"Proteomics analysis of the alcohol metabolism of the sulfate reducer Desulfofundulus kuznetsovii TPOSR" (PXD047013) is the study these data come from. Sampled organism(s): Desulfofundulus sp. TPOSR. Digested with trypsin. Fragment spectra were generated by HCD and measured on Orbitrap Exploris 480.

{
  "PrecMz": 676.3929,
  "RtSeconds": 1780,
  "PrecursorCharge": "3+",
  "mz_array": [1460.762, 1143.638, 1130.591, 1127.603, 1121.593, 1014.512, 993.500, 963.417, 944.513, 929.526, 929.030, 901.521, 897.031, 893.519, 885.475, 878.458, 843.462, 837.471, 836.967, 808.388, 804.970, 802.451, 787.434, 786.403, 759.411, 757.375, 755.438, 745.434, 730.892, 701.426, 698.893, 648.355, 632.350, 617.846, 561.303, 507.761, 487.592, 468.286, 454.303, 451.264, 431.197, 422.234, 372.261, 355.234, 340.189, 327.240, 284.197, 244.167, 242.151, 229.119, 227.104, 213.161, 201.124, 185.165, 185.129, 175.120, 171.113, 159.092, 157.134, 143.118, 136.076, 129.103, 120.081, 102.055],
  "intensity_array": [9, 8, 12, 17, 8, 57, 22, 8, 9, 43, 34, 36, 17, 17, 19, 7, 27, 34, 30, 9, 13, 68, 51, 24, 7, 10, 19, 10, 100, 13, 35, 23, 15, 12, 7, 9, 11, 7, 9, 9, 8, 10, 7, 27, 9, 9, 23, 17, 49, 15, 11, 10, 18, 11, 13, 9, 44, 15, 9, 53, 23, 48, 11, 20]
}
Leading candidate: AVALVLPELKGKLNGM[+15.9949]AMR
P(correct): 0.60
Not ruled out: AVALVLPELKGKLNGMAM[+15.9949]R [0.40]
Protein match: Glyceraldehyde-3-phosphate dehydrogenase (gap, A0A6N7IU28); Observed mass: 2026.157 Da
Peak annotations (top candidate):
immonium E	102.055
a2	143.118
b2	171.113
y1	175.120
b3	242.151
int. VAL	284.197
a4	327.240
int. LPE	340.189
b4	355.234
b5	454.303
int. PELK	468.286
y10^2+	561.303
y11^2+	617.846
y13-CH4SO^2+	698.893
y13^2+	730.892
y14-CH4SO^2+	755.438
y14^2+	787.434
y15-CH4SO^2+	804.970
y7	808.388
y15^2+	836.967
y15^2+ 13C	837.471
y16^2+	893.519
y17-CH4SO^2+	897.031
y17^2+	929.030
y17^2+ 13C	929.526
y9	993.500
y10	1121.593
y13	1460.762